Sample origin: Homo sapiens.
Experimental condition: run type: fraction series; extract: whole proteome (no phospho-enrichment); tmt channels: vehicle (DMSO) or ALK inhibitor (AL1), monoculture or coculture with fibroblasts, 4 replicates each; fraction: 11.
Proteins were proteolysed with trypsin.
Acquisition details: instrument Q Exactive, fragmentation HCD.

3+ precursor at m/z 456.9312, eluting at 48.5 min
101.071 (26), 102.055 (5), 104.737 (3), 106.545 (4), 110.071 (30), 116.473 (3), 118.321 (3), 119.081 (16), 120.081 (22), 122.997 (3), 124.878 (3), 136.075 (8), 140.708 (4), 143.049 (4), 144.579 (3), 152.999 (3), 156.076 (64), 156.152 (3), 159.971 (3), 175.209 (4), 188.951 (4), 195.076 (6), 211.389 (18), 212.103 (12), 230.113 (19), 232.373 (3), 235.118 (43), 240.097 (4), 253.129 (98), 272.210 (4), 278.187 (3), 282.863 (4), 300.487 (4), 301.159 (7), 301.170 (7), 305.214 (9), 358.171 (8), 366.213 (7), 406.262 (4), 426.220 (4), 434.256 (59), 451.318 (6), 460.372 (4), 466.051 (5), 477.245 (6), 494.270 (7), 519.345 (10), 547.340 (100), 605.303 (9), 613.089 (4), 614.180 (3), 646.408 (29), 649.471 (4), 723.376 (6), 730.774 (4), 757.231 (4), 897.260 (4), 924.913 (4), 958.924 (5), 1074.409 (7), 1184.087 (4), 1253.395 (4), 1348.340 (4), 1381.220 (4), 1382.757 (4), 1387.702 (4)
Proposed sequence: (+304.21)-ELVTQQLPH
Conf.: 99%
Molecular formula: C55[13C]7H102N14[15N]2O18; Calculated monoisotopic mass: 1367.7734 Da; Matched intensity: 70%; Neutral mass: 1367.772 Da; Specificity: one end was not made by the enzyme; Residues the ladder does not order: T4-Q5
Peaks accounted for: 547.34 -> b2; 253.13 -> y2; 156.08 -> y1; 434.26 -> b1; 235.12 -> y2-H2O; 110.07 -> immonium H; 646.41 -> b3; 101.07 -> immonium Q; 230.11 -> internal TQ; 212.10 -> internal TQ-H2O; 519.35 -> a2; 605.30 -> y5-NH3; 305.21 -> whole tag; 358.17 -> internal TQQ; 494.27 -> y4; 366.21 -> y3; 477.25 -> y4-NH3; 723.38 -> y6; 102.06 -> immonium E; 406.26 -> a1